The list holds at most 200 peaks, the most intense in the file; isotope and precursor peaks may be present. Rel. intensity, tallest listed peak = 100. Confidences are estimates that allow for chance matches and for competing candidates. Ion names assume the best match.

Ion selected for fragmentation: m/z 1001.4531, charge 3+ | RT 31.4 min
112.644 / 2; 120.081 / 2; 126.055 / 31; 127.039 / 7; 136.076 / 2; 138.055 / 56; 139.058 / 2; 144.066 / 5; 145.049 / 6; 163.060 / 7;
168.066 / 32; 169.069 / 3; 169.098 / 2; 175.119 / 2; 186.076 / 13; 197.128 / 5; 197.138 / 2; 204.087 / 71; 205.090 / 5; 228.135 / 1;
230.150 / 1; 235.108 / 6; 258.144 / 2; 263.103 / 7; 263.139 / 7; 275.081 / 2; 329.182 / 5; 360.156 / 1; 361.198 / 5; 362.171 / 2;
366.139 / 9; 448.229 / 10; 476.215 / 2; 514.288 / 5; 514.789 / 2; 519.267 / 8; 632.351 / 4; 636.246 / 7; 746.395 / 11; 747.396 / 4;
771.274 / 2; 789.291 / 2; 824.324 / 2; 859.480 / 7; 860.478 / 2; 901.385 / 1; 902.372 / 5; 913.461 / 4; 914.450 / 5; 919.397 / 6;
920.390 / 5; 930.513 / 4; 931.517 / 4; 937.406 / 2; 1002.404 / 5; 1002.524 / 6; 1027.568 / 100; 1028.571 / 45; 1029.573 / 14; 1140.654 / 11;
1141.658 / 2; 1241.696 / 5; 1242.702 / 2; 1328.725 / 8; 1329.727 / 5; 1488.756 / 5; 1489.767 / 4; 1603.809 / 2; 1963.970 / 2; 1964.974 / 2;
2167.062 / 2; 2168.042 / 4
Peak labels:
immonium F	120.081
HexNAc fragment oxonium	138.055
HexNAc fragment oxonium 13C	139.058
HexNAc fragment oxonium	144.066
HexNAc-2H2O oxonium	168.066
HexNAc-2H2O oxonium 13C	169.069
internal-PA	169.098
y1	175.119
HexNAc-H2O oxonium	186.076
HexNAc oxonium	204.087
HexNAc oxonium 13C	205.090
internal-LN	228.135
a2	235.108
b2	263.103
internal-NC[Carbamidomethyl]	275.081
y2	361.198
b3	362.171
HexHexNAc oxonium	366.139
y3	448.229
b4	476.215
y9 2+	514.288
y9 2+ 13C	514.789
y4	519.267
y5	632.351
b5	636.246
y6	746.395
y6 13C	747.396
b7	824.324
y7	859.480
y7 13C	860.478
b8-H2O	919.397
y8	930.513
y8 13C	931.517
b8	937.406
y9	1027.568
y9 13C	1028.571
y9 13C2	1029.573
y10	1140.654
y10 13C	1141.658
y11	1241.696
y11 13C	1242.702
y12	1328.725
y12 13C	1329.727
y13	1488.756
y13 13C	1489.767
Y0	1963.970
Y0 13C	1964.974
Y1	2167.062
ID: DFVNC[Carbamidomethyl]STLPALNLASWR with an N-glycan of about 1038 Da, composition not settled, 0.90

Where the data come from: The origin of the sample is Homo sapiens. Experimental condition: material: sputum. Protease for the digest: trypsin. Analysis was carried out on Q Exactive HF.